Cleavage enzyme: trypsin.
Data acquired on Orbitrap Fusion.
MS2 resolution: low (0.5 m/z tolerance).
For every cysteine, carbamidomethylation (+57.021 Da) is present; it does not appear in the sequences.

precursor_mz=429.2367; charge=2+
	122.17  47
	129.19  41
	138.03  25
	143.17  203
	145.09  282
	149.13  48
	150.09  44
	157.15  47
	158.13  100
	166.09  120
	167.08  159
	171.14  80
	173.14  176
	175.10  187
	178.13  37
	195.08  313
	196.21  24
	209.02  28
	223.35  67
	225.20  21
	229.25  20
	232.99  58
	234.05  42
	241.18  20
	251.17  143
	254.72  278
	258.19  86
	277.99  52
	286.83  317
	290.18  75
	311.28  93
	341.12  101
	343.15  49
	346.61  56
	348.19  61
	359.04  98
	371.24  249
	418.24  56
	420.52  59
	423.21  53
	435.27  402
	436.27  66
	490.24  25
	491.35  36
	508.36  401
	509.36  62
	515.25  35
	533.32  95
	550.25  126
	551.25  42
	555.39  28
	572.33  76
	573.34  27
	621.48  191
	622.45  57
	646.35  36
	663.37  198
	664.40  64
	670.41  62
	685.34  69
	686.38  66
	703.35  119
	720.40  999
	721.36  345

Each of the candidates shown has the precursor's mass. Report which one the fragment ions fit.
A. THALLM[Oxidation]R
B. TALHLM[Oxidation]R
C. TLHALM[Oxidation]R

Option B: TALHLM[Oxidation]R.

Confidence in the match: probable, 95%
Fragment annotation: [(145.09, "a2+"), (157.15, "y1-H2O+"), (158.13, "y1-NH3+"), (173.14, "b2+"), (175.10, "y1+"), (258.19, "a3+"), (286.83, "y4++"), (418.24, "y3-NH3+"), (423.21, "b4+"), (435.27, "y3+"), (436.27, "y3+ 13C"), (555.39, "y4-NH3+"), (572.33, "y4+"), (573.34, "y4+ 13C"), (685.34, "y5+")]